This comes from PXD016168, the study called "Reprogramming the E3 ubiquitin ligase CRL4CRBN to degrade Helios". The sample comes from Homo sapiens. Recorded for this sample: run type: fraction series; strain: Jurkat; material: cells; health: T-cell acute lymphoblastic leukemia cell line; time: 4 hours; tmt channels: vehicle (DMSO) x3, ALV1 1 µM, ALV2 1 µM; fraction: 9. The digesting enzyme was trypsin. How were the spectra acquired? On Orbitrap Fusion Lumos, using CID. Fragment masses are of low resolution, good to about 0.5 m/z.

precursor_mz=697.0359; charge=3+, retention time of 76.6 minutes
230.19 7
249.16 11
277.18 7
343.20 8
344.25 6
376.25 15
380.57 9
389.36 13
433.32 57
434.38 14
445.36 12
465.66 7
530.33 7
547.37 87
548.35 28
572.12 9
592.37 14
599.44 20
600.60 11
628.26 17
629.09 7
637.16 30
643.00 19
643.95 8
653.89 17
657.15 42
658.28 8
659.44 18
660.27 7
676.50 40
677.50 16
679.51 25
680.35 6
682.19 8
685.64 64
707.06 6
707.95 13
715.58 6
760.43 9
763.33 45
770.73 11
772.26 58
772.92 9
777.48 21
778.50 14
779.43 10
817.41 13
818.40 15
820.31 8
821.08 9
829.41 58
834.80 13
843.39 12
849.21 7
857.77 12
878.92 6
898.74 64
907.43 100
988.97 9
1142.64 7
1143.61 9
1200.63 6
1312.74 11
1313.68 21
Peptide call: LYGAQFHPEVGLTENGK(tmt) - very high, 99%
Precursor error: +0.8 ppm; Bonds covered: 11 of 16; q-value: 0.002; From protein: GMP synthase [glutamine-hydrolyzing] (GMPS, P49915); Protein positions: 184-200; Protein's organism: Homo sapiens; Order not fixed by the main ion series: Q5-H7, P8-V10, G11-L12
Annotation:
ion	m/z
y15++	907.43
y3	547.37
b14++	772.26
y2	433.32
b12++	657.15
y4	676.50
y10++	637.16
y3 isotope	548.35
y5	777.48
y16+++ or y4-NH3	659.44
y4 isotope	677.50
y1	376.25
y2 isotope	434.38
b7	817.41
y5++	389.36
y13++	843.39
b16++	857.77
b12	1312.74
a2	249.16
y5-NH3	760.43
b10++	572.12
y16++	988.97
y3-NH3	530.33
b10	1142.64
b2	277.18
y14++	878.92